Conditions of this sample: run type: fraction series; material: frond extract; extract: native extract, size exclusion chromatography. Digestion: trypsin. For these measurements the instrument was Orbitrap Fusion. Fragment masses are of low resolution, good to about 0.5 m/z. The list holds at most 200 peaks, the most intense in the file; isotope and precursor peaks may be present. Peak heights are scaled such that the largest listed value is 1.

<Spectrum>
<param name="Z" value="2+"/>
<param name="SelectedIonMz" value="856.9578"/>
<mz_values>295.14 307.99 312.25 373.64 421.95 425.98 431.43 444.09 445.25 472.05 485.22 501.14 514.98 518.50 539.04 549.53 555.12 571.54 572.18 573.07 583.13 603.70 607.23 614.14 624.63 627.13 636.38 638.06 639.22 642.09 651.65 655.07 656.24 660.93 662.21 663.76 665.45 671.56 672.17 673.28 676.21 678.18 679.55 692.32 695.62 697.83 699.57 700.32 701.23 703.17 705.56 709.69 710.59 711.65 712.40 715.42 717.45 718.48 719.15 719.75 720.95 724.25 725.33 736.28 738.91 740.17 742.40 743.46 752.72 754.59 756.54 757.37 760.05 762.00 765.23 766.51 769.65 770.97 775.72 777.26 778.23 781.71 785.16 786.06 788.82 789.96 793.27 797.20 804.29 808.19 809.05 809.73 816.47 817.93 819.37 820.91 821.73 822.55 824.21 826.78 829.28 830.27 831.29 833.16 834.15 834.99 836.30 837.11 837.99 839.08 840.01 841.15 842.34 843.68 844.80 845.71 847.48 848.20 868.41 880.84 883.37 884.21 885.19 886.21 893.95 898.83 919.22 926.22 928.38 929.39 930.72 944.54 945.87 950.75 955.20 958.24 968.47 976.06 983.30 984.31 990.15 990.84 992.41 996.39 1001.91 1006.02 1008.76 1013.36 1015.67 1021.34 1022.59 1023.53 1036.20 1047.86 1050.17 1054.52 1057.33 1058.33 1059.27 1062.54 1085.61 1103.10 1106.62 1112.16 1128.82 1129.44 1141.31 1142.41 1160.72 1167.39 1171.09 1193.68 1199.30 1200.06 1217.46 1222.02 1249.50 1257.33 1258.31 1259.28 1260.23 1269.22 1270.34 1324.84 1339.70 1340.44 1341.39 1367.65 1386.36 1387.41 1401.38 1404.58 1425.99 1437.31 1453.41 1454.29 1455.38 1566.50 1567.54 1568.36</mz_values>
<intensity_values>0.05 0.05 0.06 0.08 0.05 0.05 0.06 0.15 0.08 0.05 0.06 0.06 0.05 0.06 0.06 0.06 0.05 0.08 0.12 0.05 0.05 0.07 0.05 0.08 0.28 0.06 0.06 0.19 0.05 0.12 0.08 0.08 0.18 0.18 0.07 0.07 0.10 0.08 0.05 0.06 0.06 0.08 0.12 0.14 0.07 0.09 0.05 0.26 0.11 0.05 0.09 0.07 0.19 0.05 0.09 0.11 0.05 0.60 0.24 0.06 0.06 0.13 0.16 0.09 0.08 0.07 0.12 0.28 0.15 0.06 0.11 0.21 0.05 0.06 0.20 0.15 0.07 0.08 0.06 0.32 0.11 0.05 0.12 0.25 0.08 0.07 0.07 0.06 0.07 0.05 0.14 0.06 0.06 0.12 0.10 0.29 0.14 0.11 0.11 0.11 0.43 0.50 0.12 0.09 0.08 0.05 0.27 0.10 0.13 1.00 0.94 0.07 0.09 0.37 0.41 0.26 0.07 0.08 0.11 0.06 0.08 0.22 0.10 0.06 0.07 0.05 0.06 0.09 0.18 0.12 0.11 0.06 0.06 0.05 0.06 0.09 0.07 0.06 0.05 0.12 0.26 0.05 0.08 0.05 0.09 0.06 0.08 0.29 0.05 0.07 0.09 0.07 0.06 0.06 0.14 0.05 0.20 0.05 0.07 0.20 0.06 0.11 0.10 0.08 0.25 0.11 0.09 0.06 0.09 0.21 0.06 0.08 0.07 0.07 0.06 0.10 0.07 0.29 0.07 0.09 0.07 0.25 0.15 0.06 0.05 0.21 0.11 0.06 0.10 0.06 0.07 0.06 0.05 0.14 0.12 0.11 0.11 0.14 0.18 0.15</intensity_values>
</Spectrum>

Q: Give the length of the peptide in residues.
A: 15 residues.

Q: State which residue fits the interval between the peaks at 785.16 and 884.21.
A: Subtraction gives 99.05, which matches the residue mass of valine (V) (99.07).

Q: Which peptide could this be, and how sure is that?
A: LNVEEAEVEQQAILK
ID confidence: confident

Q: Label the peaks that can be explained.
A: 444.09 = y4, 572.18 = y5, 573.07 = y5 M+1, 638.06 = b6-H2O, 656.24 = b6, 700.32 = y6, 701.23 = y6 M+1, 743.46 = y13++, 785.16 = b7, 829.28 = y7, 884.21 = b8, 885.19 = b8 M+1, 928.38 = y8, 929.39 = y8 M+1, 1013.36 = b9, 1057.33 = y9, 1058.33 = y9 M+1, 1141.31 = b10, 1142.41 = b10 M+1, 1257.33 = y11, 1258.31 = y11 M+1, 1340.44 = b12, 1341.39 = b12 M+1, 1386.36 = y12, 1387.41 = y12 M+1, 1453.41 = b13, 1454.29 = b13 M+1, 1566.50 = b14